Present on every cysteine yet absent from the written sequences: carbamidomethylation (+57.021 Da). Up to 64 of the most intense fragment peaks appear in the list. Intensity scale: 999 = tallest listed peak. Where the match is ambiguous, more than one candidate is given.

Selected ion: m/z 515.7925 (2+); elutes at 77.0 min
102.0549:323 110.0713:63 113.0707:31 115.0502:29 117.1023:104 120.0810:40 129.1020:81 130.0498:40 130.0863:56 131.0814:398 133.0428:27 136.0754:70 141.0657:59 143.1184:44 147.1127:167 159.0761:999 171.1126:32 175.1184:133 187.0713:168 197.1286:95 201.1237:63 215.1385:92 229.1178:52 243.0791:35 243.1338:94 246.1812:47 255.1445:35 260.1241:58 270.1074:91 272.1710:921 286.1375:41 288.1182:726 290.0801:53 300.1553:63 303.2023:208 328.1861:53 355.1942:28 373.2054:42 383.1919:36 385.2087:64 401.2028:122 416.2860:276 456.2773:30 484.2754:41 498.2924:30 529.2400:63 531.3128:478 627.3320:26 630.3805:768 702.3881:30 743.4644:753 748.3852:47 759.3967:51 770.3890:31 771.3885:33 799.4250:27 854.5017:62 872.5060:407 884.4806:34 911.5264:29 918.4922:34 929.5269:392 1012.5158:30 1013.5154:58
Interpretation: TGELVDLGVK [0.99]
Chemical formula: C45H79N11O16 | Monoisotopic mass: 1029.5706 Da | Error: -0.2 ppm | Cleavages seen: 9 of 9 | Neutral mass: 1029.570 Da | Stretches of unproven order: none
Peak annotations:
102.0549 323 imm E
110.0713 63 none
113.0707 31 none
115.0502 29 none
117.1023 104 none
120.0810 40 none
129.1020 81 y1-H2O
130.0498 40 none
130.0863 56 y1-NH3
131.0814 398 a2
133.0428 27 none
136.0754 70 none
141.0657 59 b2-H2O
143.1184 44 int. LG-CO
147.1127 167 y1
159.0761 999 b2
171.1126 32 int. LG
175.1184 133 none
187.0713 168 int. GE
197.1286 95 none
201.1237 63 int. DL-CO
215.1385 92 int. EL-CO
229.1178 52 int. DL
243.0791 35 none
243.1338 94 int. EL
246.1812 47 y2
255.1445 35 none
260.1241 58 a3
270.1074 91 b3-H2O
272.1710 921 none
286.1375 41 int. DLG
288.1182 726 b3
290.0801 53 none
300.1553 63 int. GEL
303.2023 208 y3
328.1861 53 int. LVD
355.1942 28 none
373.2054 42 a4
383.1919 36 b4-H2O
385.2087 64 int. VDLG
401.2028 122 b4
416.2860 276 y4
456.2773 30 none
484.2754 41 none
498.2924 30 none
529.2400 63 none
531.3128 478 y5
627.3320 26 none
630.3805 768 y6
702.3881 30 none
743.4644 753 y7
748.3852 47 none
759.3967 51 none
770.3890 31 none
771.3885 33 none
799.4250 27 none
854.5017 62 y8-H2O
872.5060 407 y8
884.4806 34 none
911.5264 29 y9-H2O
918.4922 34 none
929.5269 392 y9
1012.5158 30 none
1013.5154 58 none

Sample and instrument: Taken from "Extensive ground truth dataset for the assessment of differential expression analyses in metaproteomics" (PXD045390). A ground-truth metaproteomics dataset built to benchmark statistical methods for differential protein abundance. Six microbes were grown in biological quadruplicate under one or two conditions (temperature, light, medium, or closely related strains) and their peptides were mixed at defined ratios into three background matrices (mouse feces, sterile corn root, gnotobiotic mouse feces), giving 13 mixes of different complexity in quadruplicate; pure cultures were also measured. The proteins underwent trypsin digestion. For these measurements the instrument was Orbitrap Exploris 480 and fragmentation was done by HCD.